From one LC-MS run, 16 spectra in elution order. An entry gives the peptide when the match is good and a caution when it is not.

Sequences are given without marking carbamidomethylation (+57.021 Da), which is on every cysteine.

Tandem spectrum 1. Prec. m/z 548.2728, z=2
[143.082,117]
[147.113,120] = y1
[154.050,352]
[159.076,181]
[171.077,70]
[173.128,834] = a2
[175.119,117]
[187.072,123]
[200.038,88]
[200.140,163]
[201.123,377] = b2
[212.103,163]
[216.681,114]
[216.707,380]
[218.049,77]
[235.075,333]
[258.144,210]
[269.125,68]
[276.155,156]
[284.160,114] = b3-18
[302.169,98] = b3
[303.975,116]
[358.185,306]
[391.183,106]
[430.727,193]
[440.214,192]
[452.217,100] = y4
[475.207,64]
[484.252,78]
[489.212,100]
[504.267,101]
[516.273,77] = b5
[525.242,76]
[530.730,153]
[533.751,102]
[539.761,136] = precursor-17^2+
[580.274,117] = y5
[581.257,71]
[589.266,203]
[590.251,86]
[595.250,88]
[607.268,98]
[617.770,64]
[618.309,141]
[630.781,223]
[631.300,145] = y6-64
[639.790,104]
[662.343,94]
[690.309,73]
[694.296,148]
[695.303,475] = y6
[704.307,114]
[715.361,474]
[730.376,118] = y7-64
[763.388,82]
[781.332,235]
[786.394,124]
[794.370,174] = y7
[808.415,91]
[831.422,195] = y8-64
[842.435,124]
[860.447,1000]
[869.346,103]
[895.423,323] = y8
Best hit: SLTVDQGTM(ox)K, 0.99
Theoretical neutral mass: 1094.5278 Da
Stretches of unproven order: S1-L2, G7-M9
Apparently also in the isolation window: VTHETSAHEGQTEAPNIDEK (4+), giving 276.155: y2, 391.183: y3, 504.267: y4, 618.309: y5, 715.361: y6, 786.394: y7

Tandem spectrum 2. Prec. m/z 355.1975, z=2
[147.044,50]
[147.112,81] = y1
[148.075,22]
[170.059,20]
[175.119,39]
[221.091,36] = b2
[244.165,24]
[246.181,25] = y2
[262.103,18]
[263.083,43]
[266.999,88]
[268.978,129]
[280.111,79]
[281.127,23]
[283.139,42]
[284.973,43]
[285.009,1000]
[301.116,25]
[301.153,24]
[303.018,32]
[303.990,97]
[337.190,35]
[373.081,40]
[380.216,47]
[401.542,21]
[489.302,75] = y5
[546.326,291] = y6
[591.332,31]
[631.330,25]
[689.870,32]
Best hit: YGGVSVK, 0.95
Theoretical neutral mass: 708.3806 Da
Stretches of unproven order: G3-S5

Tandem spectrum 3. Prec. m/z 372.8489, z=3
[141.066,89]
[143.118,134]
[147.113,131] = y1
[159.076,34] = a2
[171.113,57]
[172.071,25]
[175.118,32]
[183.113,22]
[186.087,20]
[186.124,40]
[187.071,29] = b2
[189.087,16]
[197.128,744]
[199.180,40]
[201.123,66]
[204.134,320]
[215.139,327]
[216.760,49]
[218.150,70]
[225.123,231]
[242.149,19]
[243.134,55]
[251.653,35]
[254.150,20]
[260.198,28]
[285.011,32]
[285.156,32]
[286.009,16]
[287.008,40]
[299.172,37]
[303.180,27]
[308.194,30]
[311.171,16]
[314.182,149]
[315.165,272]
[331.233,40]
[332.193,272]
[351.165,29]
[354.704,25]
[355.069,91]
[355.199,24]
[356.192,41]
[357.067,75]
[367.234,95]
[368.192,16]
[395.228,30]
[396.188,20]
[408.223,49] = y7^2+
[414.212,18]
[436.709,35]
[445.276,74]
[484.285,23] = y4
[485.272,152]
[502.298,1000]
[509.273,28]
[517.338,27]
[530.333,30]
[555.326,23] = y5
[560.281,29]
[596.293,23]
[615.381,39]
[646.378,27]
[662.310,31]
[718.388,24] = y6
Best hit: ADDPYAHLSK, 0.90
Theoretical neutral mass: 1115.5247 Da
Stretches of unproven order: A1-D2, H7-S9

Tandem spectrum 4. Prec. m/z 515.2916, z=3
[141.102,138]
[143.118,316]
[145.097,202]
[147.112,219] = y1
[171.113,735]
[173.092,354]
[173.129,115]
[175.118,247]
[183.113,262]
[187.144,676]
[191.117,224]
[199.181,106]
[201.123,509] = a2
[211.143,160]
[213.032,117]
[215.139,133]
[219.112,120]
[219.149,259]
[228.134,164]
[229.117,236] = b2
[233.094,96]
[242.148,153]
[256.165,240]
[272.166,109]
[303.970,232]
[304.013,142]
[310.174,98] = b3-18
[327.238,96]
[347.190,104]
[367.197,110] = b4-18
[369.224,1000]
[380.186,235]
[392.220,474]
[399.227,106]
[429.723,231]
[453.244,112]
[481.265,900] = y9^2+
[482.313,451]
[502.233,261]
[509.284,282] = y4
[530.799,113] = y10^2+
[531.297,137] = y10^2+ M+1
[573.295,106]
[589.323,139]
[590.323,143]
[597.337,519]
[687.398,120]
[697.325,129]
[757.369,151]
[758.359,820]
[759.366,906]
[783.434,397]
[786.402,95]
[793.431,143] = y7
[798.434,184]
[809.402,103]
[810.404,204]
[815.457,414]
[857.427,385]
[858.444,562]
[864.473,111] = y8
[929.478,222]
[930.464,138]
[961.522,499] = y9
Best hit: EVVGVVPAGQVPQHK, 0.99
Theoretical neutral mass: 1542.8518 Da
Stretches of unproven order: E1-V2, V3-V5, G9-V11, P12-H14

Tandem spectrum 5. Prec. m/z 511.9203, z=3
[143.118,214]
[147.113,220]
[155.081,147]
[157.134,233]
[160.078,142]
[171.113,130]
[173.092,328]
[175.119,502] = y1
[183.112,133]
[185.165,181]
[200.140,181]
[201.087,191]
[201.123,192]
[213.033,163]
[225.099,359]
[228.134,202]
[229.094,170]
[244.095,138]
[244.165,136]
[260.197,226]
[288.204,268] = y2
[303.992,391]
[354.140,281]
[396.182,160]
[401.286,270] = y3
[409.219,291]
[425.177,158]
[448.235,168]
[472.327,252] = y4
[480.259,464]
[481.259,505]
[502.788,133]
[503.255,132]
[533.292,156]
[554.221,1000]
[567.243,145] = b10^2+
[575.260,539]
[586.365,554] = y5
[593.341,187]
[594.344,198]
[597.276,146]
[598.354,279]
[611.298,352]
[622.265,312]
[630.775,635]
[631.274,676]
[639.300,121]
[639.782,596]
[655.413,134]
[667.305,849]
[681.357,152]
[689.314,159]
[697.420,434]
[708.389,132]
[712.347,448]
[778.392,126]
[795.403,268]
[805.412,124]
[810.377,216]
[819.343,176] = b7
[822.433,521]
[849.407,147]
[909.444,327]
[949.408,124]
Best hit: MTAHTNYENAIIR, 0.90
Theoretical neutral mass: 1532.7406 Da
Stretches of unproven order: M1-Y7

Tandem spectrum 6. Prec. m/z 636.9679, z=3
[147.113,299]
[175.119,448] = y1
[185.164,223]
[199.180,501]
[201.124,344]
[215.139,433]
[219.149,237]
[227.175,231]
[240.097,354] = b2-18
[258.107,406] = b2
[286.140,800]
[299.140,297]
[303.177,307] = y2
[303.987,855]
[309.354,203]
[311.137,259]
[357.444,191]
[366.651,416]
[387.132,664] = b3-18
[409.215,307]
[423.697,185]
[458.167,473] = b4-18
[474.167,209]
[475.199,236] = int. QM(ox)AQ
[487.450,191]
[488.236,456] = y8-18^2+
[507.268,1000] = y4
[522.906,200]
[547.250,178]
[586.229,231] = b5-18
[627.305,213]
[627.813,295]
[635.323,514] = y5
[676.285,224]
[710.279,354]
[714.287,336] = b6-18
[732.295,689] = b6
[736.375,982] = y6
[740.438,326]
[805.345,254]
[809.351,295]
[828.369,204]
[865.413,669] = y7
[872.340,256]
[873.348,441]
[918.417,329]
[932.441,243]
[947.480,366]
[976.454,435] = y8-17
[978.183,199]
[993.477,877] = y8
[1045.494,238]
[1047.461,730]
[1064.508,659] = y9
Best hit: EQM(ox)AQQLAQETQGFQR, 0.99
Theoretical neutral mass: 1907.8796 Da
Stretches of unproven order: E1-Q2, M3-Q6, G13-F14

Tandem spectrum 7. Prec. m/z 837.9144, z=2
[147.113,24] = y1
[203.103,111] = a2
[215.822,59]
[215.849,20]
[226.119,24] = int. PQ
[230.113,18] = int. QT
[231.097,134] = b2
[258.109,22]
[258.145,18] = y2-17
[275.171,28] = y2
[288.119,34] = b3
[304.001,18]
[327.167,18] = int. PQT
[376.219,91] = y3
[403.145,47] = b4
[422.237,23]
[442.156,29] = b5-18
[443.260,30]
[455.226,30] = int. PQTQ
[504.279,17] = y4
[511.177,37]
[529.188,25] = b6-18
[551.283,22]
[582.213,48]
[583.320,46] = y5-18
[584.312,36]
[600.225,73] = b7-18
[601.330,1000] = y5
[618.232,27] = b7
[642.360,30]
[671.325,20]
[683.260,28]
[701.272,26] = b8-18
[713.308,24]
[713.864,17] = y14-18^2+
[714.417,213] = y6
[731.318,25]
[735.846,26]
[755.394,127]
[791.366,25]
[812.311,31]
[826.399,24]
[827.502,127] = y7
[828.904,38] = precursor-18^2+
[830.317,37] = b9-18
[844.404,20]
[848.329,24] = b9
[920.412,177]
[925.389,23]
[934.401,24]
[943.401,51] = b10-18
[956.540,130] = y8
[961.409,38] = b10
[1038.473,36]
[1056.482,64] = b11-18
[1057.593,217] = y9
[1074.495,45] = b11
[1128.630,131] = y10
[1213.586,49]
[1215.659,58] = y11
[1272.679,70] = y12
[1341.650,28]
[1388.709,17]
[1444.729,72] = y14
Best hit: TEGDGSATELLPQTQK, 0.99
Theoretical neutral mass: 1673.8108 Da
Stretches of unproven order: T1-E2

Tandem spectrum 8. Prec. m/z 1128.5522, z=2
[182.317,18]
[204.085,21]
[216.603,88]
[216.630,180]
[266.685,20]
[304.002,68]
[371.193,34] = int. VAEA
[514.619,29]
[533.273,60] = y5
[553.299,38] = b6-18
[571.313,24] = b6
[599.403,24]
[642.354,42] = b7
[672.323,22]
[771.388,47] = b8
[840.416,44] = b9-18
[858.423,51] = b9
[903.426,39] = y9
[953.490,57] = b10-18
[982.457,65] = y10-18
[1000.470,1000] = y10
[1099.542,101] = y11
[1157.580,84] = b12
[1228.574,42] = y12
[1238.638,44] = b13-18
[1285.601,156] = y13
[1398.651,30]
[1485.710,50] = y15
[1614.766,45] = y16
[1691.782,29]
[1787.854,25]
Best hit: VVAEATAESLGEVPPGTDSAEAR, 0.90
Theoretical neutral mass: 2255.0917 Da
Stretches of unproven order: V1-T6, P15-D18, S19-R23

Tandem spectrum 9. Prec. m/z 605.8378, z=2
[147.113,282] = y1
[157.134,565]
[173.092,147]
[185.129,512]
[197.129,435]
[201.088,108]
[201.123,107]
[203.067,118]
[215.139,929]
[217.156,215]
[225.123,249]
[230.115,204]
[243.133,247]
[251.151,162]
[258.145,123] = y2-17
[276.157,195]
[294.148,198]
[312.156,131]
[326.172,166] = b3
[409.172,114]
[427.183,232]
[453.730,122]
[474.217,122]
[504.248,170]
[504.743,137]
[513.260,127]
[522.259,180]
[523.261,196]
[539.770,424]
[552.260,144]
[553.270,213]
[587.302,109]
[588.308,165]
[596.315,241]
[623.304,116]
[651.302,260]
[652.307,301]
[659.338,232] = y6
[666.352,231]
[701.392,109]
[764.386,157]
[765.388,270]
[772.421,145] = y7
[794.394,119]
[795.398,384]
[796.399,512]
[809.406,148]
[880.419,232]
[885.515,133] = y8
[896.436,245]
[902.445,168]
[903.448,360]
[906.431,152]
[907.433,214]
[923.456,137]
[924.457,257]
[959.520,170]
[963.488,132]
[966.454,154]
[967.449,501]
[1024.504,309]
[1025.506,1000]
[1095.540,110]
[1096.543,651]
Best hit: DPIILPEASQK, 0.90
Theoretical neutral mass: 1209.6605 Da
Stretches of unproven order: D1-I3, P6-Q10
Apparently also in the isolation window: EALSSVEAFEK (2+), giving 201.088: b2, 276.157: y2, 587.302: b6, 623.304: y5, 809.406: y7, 896.436: y8

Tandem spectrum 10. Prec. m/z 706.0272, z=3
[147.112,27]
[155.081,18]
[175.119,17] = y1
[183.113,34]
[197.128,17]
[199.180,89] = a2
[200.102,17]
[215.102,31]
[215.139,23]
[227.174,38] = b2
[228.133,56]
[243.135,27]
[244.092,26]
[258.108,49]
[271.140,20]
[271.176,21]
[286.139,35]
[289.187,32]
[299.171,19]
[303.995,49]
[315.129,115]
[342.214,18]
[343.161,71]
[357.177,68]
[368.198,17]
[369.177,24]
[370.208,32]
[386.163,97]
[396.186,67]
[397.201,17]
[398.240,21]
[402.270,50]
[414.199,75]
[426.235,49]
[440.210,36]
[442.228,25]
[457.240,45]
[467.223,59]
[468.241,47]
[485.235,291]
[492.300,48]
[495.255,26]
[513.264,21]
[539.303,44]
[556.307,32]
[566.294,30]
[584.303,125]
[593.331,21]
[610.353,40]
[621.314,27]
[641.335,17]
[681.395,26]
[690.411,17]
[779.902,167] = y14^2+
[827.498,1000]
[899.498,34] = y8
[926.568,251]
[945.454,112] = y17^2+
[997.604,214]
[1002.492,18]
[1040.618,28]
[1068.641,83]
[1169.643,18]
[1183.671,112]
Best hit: LLSEDPANYVDAPTEGIRR, 0.60 or none of these, 0.40
Apparently also in the isolation window: GAVDAAVPTNIIAAK (2+), giving 147.112: y1, 228.133: b3, 289.187: y3, 343.161: b4, 402.270: y4, 414.199: b5, 485.235: b6, 584.303: b7, 827.498: y8, 926.568: y9, 997.604: y10, 1068.641: y11, 1183.671: y12

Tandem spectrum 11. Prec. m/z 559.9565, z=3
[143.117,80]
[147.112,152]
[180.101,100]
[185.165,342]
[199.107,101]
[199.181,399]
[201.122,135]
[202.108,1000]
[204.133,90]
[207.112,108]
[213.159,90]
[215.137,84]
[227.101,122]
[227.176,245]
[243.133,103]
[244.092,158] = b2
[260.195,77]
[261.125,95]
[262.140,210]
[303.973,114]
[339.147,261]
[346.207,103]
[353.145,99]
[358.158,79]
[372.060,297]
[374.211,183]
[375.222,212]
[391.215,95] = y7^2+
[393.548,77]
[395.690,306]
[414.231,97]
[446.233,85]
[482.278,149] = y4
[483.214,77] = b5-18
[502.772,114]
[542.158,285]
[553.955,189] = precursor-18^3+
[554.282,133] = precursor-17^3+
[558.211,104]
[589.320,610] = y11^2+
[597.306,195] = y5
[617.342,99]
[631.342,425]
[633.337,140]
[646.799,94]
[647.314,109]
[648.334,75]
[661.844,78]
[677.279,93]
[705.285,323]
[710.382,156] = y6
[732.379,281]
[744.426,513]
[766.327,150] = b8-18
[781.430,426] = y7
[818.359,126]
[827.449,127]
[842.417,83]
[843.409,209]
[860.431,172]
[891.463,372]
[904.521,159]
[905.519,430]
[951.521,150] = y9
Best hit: QDLGSPEGIALDHLGR, 0.90
Theoretical neutral mass: 1676.8482 Da
Stretches of unproven order: Q1-D2, L3-S5, P6-E7, G8-I9, H13-R16

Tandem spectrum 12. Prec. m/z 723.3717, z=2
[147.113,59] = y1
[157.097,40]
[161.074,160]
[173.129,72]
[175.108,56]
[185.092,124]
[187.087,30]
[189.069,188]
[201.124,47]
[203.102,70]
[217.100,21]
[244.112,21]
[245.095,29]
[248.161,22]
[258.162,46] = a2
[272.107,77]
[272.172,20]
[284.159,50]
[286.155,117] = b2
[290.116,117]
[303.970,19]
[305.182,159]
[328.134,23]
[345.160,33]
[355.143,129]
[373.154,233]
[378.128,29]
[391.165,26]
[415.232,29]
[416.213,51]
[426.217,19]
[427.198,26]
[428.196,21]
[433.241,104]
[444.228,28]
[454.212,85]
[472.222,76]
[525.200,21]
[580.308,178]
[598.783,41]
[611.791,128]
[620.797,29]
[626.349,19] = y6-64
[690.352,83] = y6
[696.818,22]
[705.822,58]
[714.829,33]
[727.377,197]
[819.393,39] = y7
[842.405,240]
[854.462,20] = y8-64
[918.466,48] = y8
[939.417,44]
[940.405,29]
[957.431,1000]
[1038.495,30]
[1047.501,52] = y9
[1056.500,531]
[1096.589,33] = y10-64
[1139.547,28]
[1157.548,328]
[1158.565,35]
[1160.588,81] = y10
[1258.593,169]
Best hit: VWLEVEPEGM(ox)LK, 0.90
Theoretical neutral mass: 1444.7272 Da
Stretches of unproven order: V1-W2, P7-L11

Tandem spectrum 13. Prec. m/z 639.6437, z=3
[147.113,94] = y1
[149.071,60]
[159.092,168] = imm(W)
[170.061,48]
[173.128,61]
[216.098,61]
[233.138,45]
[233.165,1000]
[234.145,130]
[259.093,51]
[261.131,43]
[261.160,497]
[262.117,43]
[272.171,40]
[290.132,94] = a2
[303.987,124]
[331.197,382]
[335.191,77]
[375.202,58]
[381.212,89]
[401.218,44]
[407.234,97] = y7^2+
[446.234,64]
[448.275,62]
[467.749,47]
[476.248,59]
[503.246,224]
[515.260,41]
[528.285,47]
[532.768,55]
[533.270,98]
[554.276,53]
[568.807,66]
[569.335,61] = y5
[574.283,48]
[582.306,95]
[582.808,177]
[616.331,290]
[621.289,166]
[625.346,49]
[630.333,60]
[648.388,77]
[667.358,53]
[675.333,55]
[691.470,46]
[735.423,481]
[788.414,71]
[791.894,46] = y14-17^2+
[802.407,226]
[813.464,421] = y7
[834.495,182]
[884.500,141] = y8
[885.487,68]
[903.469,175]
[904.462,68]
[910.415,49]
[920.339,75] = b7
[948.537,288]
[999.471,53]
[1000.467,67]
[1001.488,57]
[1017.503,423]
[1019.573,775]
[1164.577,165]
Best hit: WMQACENLAPFHTALK, 0.90
Theoretical neutral mass: 1915.9073 Da
Stretches of unproven order: W1-N7, P10-F11, H12-L15
Apparently also in the isolation window: IFNTWLGDPSK (2+), giving 234.145: y2, 261.160: b2, 331.197: y3, 375.202: b3, 476.248: b4, 503.246: y5, 616.331: y6, 802.407: y7, 1017.503: y9, 1164.577: y10

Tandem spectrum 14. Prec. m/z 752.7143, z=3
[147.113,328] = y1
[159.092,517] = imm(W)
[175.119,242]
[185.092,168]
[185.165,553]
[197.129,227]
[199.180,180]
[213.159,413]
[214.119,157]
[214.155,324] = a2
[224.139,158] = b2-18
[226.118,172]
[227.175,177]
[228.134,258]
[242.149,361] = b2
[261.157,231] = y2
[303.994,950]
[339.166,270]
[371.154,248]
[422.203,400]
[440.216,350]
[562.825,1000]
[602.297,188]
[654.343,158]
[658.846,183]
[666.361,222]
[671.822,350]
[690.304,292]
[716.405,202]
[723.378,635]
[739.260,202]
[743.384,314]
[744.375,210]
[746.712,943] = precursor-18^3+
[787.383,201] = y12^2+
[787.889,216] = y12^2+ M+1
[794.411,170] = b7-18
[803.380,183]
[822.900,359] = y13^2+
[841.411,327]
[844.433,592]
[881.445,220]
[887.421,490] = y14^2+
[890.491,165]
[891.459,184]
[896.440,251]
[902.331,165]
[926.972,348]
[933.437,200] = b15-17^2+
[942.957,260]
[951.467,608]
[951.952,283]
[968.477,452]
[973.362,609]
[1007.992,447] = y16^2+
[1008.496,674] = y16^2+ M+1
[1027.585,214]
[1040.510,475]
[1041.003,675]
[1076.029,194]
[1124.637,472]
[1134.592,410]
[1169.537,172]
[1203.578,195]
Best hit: QLLQEAEEWREQVNELNK, 0.90
Theoretical neutral mass: 2255.1182 Da
Stretches of unproven order: Q1-L2, L3-Q4, E7-L16
Apparently also in the isolation window: LLIQVGHEPM(ox)PPTIGTNVLGR (3+), giving 175.119: y1, 227.175: b2, 716.405: y7, 1027.585: y10, 1124.637: y11, 1134.592: b10

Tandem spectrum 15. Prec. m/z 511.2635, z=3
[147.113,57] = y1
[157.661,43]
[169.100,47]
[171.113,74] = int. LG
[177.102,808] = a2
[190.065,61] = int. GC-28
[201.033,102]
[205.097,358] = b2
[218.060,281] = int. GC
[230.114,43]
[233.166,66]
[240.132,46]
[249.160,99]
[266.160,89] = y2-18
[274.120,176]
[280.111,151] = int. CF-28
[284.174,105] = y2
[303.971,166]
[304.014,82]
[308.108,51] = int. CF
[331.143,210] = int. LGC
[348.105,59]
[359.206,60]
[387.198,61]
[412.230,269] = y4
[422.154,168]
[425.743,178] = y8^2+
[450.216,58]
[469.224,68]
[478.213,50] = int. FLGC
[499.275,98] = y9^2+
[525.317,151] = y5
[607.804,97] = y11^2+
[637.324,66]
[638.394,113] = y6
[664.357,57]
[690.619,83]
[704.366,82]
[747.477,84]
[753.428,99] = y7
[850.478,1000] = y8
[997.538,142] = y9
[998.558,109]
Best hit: GFLGCFPDILGAHK, 0.99
Theoretical neutral mass: 1530.7653 Da
Stretches of unproven order: G1-F2, G4-C5, G11-A12

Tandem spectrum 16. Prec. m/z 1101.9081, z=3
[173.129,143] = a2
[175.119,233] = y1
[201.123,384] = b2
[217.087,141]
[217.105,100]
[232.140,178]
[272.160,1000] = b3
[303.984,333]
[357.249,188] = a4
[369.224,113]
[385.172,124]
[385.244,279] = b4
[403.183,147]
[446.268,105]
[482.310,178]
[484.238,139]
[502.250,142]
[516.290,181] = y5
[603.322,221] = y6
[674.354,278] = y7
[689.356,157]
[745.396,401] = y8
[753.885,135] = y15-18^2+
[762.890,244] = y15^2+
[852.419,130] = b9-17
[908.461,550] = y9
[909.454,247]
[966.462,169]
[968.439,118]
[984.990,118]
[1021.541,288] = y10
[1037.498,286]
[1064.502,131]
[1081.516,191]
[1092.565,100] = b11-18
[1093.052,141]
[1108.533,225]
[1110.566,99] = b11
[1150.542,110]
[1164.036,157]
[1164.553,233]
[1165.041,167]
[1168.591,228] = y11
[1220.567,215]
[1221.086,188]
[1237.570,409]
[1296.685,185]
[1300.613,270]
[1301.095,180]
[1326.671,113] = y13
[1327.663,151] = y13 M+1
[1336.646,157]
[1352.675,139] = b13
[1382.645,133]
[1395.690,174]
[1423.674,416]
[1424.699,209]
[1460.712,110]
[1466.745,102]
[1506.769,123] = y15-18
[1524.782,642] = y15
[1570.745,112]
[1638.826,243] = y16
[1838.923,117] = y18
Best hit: TVAIPSGENQINQISLNPTGTFLYAASGNAVR, 0.99
Theoretical neutral mass: 3302.6895 Da
Stretches of unproven order: T1-V2, P5-I11, N12-Q13, S15-L16, P18-T19, G20-T21, G28-V31
Apparently also in the isolation window: EMEENFSVEAANYQDTIGR (2+), giving 232.140: y2, 689.356: y6, 966.462: y8, 1037.498: y9, 1108.533: y10, 1336.646: y12, 1423.674: y13, 1570.745: y14

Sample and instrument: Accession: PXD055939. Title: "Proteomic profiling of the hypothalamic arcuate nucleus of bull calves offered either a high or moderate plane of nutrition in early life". Biological source: Bos taurus. The study asks how a high versus moderate plane of nutrition from 2 to 12 weeks of age affects the proteome of the hypothalamic arcuate nucleus in dairy bull calves, in the context of earlier reproductive development. Arcuate nucleus tissue was collected at 12 weeks of age from calves in both diet groups and analysed by label-free proteomics, alongside miRNA and mRNA sequencing. Tissue homogenised with beads, protein extracted and digested with the PreOmics iST kit; peptides in 3% acetonitrile/0.1% formic acid analysed by label-free nanoLC-MS/MS on an M-Class UPLC coupled to a Q Exactive HF-X; MaxQuant/Andromeda search. Recorded for this sample: material: hypothalamic arcuate nucleus. Proteolysis: trypsin. The data were collected using HCD fragmentation.